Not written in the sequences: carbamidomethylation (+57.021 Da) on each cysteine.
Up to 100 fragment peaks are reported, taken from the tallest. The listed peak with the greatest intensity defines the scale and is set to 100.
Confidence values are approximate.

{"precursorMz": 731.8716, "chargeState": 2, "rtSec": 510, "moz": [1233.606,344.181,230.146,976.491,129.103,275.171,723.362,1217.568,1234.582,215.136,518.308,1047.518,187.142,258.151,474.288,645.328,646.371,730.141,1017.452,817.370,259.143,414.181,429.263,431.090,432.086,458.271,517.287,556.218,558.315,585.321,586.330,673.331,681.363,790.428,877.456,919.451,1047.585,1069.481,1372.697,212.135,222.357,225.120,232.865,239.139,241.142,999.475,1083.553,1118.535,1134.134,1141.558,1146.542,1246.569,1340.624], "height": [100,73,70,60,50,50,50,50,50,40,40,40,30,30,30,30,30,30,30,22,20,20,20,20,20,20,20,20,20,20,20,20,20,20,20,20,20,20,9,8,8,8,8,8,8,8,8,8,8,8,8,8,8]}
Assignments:
- y6, 646.371
- y10, 976.491
- y11, 1047.518
- y13, 1233.606
- b2, 230.146
- b7, 645.328
- b9, 817.370
- b12, 1146.542
- b13, 1217.568
- y1-H2O, 129.103
- b11-H2O, 999.475
- a12, 1118.535
- precursor-NH3 2+, 723.362
Leading candidate: TKGEAGTGDISEAVK
Conf.: 99%
Other possibilities: -
Modifications: none; Formula: C60H103N17O25; Monoisotopic mass: 1461.7311 Da; Precursor mass error: -1.7 ppm; Backbone bonds with an ion: 7 of 14; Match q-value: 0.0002; Observed mass: 1461.729 Da

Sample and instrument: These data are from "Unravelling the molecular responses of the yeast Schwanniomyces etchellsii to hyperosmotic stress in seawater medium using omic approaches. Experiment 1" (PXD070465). The sample: organism: Schwanniomyces etchellsii; strain: CECT 11406; material: yeast cells. Digestion of the proteins employed trypsin. Instrument = TripleTOF 6600+.